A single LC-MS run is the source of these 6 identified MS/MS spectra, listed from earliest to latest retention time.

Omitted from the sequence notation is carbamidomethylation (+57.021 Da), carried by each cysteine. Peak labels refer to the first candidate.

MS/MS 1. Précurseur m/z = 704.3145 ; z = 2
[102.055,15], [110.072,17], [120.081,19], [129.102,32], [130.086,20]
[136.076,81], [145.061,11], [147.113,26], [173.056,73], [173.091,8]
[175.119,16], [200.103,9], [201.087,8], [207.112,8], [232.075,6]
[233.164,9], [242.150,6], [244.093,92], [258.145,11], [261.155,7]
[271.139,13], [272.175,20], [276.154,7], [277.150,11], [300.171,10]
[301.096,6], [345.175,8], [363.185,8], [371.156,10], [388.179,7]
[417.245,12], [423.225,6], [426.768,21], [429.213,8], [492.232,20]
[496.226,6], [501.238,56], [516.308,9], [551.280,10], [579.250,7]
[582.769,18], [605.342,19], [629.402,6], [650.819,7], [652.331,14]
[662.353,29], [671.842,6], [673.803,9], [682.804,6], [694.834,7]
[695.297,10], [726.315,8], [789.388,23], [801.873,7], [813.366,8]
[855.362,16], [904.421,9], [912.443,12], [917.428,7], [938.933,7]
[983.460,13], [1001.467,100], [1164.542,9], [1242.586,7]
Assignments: 102.055 is imm. E, 110.072 is imm. H, 120.081 is imm. F, 129.102 is y1-H2O, 130.086 is y1-NH3, 136.076 is imm. Y, 145.061 is a1, 147.113 is y1, 173.056 is b1, 244.093 is b2, 258.145 is y2-H2O, 276.154 is y2, 423.225 is y3, 492.232 is y8-H2O²⁺, 501.238 is y8²⁺, 551.280 is y4, 579.250 is internal-PDHTQ, 582.769 is y9²⁺, 652.331 is y5, 789.388 is y6, 904.421 is y7, 983.460 is y8-H2O, 1001.467 is y8
Sequences that fit:
* (+43.01)-EAYPDHTQFEK - 0.99
Elemental formula: C62H86N16O22 | Protein's organism: Homo sapiens

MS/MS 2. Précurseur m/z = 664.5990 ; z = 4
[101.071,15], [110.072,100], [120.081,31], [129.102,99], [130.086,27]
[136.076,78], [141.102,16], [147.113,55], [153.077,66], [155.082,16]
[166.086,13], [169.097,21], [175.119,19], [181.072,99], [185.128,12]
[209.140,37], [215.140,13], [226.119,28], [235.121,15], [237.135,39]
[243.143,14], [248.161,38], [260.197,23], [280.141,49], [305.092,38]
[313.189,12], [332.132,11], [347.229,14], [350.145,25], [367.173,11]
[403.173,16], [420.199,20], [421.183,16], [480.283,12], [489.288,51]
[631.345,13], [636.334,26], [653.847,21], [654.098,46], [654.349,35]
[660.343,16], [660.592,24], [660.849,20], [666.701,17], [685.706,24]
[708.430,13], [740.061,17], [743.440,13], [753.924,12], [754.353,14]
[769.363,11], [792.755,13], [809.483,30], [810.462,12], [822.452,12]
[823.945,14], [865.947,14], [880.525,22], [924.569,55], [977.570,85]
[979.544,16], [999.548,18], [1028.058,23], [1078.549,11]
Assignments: 110.072 is imm. H, 120.081 is imm. F, 129.102 is y1-H2O, 130.086 is y1-NH3, 136.076 is imm. Y, 141.102 is internal-PA-CO, 147.113 is y1, 153.077 is a1, 155.082 is internal-GP, 169.097 is internal-PA, 181.072 is b1, 215.140 is internal-TI, 243.143 is internal-NK, 248.161 is y2, 280.141 is b2, 347.229 is y3, 367.173 is b3, 420.199 is b4-H2O, 480.283 is y9-H2O²⁺, 489.288 is y9²⁺, 631.345 is internal-PATFTI, 660.343 is precursor-NH3⁴⁺, 660.592 is precursor-NH3⁴⁺ isotope, 660.849 is precursor-NH3⁴⁺ 2nd isotope, 666.701 is y19³⁺, 685.706 is y20³⁺, 708.430 is y6, 740.061 is y21³⁺, 753.924 is y14²⁺, 792.755 is y23³⁺, 809.483 is y7, 822.452 is y15²⁺, 977.570 is y9, 999.548 is y19²⁺, 1028.058 is y20²⁺
Sequences that fit:
* (+43.01)-HVSAYGPGLSHGMVNKPATFTIVTK - 0.99
Elemental formula: C119H187N33O34S | Protein's organism: Homo sapiens

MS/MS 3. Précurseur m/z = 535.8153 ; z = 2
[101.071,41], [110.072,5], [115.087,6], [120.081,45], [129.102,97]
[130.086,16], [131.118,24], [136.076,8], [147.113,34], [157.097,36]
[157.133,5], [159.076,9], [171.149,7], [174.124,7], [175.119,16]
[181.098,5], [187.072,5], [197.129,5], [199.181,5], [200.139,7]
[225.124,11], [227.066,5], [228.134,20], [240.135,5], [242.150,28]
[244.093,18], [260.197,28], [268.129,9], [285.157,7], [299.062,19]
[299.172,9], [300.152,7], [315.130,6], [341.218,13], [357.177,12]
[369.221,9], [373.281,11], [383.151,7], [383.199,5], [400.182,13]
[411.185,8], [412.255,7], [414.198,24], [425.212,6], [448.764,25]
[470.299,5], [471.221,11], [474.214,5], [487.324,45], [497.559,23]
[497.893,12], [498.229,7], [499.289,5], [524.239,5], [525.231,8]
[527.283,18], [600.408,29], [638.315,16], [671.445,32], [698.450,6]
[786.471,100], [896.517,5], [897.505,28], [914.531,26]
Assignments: 101.071 is imm. Q, 129.102 is a1, 130.086 is y1-NH3, 147.113 is y1, 157.097 is b1, 159.076 is internal-DA-CO, 187.072 is internal-DA, 200.139 is internal-IN-CO, 228.134 is internal-IN, 244.093 is internal-QD, 260.197 is y2, 268.129 is b2-NH3, 285.157 is b2, 299.172 is internal-AIN, 315.130 is internal-QDA, 341.218 is internal-INI, 373.281 is y3, 400.182 is b3, 412.255 is internal-AINI, 414.198 is internal-DAIN, 448.764 is y8-H2O²⁺, 470.299 is y4-NH3, 471.221 is b4, 487.324 is y4, 600.408 is y5, 671.445 is y6, 786.471 is y7, 896.517 is y8-H2O, 897.505 is y8-NH3, 914.531 is y8
Sequences that fit:
* (+43.01)-LQDAINILK - 0.99
Elemental formula: C47H83N13O15 | Protein's organism: Homo sapiens

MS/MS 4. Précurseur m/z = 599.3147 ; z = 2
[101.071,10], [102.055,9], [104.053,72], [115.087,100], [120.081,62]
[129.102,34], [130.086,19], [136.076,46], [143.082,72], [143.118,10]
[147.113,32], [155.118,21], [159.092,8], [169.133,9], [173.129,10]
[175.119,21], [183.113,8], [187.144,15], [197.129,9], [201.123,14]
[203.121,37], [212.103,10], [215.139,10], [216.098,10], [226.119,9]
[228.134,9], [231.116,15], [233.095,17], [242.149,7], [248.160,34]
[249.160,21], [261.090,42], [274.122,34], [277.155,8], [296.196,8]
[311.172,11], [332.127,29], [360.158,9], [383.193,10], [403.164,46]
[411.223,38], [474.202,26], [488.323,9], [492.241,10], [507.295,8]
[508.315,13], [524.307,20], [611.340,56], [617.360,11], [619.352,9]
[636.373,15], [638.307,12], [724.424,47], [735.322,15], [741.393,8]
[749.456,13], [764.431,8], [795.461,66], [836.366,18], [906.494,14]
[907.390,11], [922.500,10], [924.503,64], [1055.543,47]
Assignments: 102.055 is imm. E, 104.053 is imm. M, 115.087 is a1, 129.102 is y1-H2O, 130.086 is y1-NH3, 136.076 is imm. Y, 143.082 is b1, 147.113 is y1, 173.129 is internal-LS-CO, 183.113 is internal-LS-H2O, 201.123 is internal-LS, 233.095 is internal-ME-CO, 248.160 is y2, 249.160 is internal-LY-CO, 261.090 is internal-ME, 274.122 is b2, 277.155 is internal-LY, 332.127 is internal-MEA, 403.164 is b3, 411.223 is y3, 474.202 is b4, 524.307 is y4, 611.340 is y5, 724.424 is y6, 795.461 is y7, 906.494 is y8-H2O, 924.503 is y8, 1055.543 is y9
Sequences that fit:
* (+43.01)-VMEALSLYTK - 0.99
Elemental formula: C53H88N12O17S | Protein's organism: Homo sapiens

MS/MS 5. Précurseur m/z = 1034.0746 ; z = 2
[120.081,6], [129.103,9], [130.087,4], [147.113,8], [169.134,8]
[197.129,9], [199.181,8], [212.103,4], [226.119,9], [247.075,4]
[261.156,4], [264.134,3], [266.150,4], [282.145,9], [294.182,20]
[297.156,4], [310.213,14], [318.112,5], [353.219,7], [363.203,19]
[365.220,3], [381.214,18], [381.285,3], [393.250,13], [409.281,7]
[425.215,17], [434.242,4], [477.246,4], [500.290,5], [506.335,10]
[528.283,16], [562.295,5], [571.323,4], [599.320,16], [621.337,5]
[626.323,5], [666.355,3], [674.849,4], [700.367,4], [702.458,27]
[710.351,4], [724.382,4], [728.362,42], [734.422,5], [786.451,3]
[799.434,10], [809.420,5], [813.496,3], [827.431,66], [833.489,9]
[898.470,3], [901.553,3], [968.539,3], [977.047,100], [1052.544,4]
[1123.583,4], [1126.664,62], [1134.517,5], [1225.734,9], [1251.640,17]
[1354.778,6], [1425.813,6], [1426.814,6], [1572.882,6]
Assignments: 120.081 is imm. F, 129.103 is y1-H2O, 130.087 is y1-NH3, 147.113 is y1, 169.134 is internal-VP-CO, 197.129 is internal-VP, 212.103 is b2, 226.119 is internal-PQ, 264.134 is internal-PPS-H2O, 282.145 is internal-PPS, 294.182 is y2, 297.156 is internal-PQA, 310.213 is internal-PVL, 381.214 is internal-PPSV, 393.250 is y3, 409.281 is internal-PVLV, 425.215 is internal-PQAQ, 477.246 is b5-H2O, 506.335 is y4, 528.283 is internal-PPSVF, 599.320 is internal-PPSVFA, 621.337 is internal-PQAQPV, 702.458 is y6, 813.496 is y7-NH3, 901.553 is y8, 968.539 is y18-NH3²⁺, 977.047 is y18²⁺, 1126.664 is y10, 1225.734 is y11, 1354.778 is y12, 1425.813 is y13, 1426.814 is y13 isotope, 1572.882 is y14
Sequences that fit:
* (+43.01)-APPSVFAEVPQAQPVLVFK - 0.99
Elemental formula: C98H151N23O26 | Protein's organism: Homo sapiens

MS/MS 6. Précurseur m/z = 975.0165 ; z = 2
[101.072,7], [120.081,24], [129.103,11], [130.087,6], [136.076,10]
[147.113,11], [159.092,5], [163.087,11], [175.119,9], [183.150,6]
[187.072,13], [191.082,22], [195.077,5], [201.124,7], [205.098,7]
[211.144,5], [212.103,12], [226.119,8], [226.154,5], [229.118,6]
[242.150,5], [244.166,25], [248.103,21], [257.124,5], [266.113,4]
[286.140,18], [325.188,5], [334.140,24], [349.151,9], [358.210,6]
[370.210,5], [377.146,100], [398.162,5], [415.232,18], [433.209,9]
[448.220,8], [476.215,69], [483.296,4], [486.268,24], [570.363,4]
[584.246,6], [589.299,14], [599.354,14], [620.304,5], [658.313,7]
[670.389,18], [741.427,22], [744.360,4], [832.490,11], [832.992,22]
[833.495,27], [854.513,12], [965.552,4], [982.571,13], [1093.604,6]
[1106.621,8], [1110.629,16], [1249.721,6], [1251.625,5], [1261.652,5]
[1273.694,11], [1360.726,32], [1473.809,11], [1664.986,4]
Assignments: 101.072 is imm. Q, 120.081 is imm. F, 129.103 is y1-H2O, 130.087 is y1-NH3, 136.076 is imm. Y, 147.113 is y1, 163.087 is a1, 187.072 is internal-GE, 191.082 is b1, 201.124 is internal-IS, 212.103 is internal-NP, 226.154 is y2-H2O, 229.118 is internal-EV, 242.150 is internal-QL, 244.166 is y2, 248.103 is b2, 257.124 is internal-QQ, 286.140 is internal-GEV, 349.151 is a3, 358.210 is y3, 370.210 is internal-QQL, 377.146 is b3, 415.232 is y4, 448.220 is a4, 476.215 is b4, 486.268 is y5, 589.299 is b5, 599.354 is y6, 670.389 is y7, 741.427 is y8, 854.513 is y9, 965.552 is y10-NH3, 982.571 is y10, 1093.604 is y11-NH3, 1110.629 is y11, 1273.694 is y12, 1360.726 is y13, 1473.809 is y14
Sequences that fit:
* (+43.01)-FGEVISYQQLAALAGNPK - 0.99
Elemental formula: C88H137N23O27 | Protein's organism: Homo sapiens

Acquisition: Organism(s): Homo sapiens. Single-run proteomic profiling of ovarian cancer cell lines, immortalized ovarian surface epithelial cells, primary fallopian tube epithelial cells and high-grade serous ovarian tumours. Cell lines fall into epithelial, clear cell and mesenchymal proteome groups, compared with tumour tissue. Conditions of this sample: material: cell line; strain: SNU119. The digesting enzyme was trypsin. Note that fragmentation was by HCD.